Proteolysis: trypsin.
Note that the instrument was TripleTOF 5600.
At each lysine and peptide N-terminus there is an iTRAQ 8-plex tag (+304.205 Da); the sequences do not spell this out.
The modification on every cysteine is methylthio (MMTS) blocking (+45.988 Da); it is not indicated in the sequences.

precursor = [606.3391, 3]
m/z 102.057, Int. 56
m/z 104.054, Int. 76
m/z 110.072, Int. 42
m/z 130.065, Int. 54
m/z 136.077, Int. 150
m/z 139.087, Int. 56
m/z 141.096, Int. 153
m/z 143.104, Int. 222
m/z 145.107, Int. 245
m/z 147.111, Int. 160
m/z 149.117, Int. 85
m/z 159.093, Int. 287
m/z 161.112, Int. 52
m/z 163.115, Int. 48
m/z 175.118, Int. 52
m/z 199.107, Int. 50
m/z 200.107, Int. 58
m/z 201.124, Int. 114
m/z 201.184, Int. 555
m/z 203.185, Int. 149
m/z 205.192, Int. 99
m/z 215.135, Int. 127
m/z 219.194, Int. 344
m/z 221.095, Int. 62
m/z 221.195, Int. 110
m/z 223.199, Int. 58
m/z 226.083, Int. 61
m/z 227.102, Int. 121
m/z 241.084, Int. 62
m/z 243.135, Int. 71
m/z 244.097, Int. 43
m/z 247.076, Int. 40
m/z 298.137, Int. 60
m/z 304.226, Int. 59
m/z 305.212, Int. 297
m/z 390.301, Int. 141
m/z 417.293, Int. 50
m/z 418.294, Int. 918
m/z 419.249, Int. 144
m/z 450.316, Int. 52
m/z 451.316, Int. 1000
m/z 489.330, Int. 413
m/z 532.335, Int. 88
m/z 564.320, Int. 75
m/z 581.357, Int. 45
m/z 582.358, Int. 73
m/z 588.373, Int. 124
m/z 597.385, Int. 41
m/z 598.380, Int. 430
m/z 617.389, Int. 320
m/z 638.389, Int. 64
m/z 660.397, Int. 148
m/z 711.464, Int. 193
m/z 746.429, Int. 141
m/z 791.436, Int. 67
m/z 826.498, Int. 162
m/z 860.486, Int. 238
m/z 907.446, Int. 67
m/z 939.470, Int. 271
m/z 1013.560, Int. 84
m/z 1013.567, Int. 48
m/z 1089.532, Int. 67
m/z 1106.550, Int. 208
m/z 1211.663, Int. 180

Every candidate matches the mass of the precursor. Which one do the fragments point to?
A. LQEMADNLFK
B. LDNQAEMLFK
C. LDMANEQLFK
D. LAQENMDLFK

Candidate D: LAQENMDLFK.

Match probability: 0.99
Peak labels: 451.316 [y1] | 598.380 [y2] | 711.464 [y3] | 826.498 [y4] | 418.294 [b1] | 489.330 [b2] | 617.389 [b3] | 746.429 [b4] | 860.486 [b5] | 1106.550 [b7] | 581.357 [y2-NH3] | 390.301 [a1] | 104.054 [M immonium] | 305.212 [whole tag]